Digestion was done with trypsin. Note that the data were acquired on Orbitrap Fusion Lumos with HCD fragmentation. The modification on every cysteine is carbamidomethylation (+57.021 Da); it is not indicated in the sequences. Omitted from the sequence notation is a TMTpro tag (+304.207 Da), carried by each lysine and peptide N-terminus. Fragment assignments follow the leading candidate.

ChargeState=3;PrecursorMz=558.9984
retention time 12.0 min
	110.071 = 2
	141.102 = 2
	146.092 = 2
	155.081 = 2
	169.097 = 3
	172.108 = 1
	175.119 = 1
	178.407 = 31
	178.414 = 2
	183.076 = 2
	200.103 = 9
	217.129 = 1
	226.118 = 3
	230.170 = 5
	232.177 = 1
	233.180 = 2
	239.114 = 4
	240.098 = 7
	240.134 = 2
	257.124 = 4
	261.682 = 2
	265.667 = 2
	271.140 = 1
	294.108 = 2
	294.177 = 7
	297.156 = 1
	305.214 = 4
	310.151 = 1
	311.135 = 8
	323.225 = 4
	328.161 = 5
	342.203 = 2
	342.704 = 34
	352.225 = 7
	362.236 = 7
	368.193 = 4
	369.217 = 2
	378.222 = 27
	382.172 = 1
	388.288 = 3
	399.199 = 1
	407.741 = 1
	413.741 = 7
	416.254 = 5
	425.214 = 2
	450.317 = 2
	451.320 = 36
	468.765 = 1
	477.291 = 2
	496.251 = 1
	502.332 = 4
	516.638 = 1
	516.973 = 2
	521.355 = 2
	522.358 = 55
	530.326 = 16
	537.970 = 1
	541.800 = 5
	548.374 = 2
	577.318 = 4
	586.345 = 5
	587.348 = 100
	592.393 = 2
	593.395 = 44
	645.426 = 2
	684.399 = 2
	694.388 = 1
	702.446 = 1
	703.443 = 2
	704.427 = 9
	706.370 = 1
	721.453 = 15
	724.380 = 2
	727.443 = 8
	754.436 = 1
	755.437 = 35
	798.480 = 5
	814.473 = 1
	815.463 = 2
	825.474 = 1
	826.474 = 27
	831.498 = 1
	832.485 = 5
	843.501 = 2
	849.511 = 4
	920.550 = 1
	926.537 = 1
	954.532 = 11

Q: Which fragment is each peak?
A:
- PA-CO internal, 141.102
- GP internal, 155.081
- PA internal, 169.097
- AQ-CO internal, 172.108
- AQ internal, 200.103
- PAG internal, 226.118
- PAA internal, 240.134
- QQ internal, 257.124
- y2^2+, 261.682
- AAQ internal, 271.140
- AGPA internal, 297.156
- whole tag, 305.214
- AQQ internal, 328.161
- b1, 362.236
- PAAQ internal, 368.193
- AAQQ internal, 399.199
- y1, 451.320
- PAAQQ internal, 496.251
- a3, 502.332
- y2, 522.358
- b3, 530.326
- b4, 587.348
- y3, 593.395
- b5, 684.399
- y4-H2O, 703.443
- y4-NH3, 704.427
- y4, 721.453
- a6, 727.443
- b6, 755.437
- a7, 798.480
- b7, 826.474
- y5-NH3, 832.485
- y5, 849.511
- y6, 920.550
- a8, 926.537
- b8, 954.532

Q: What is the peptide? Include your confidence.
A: GPAGPAAQQAAK [very strong]

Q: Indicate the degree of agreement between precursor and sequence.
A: The error is +1.4 ppm relative to the theoretical m/z of 558.9976.

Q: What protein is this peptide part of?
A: Trinucleotide repeat-containing gene 18 protein (TNRC18, O15417), residues 481 to 492.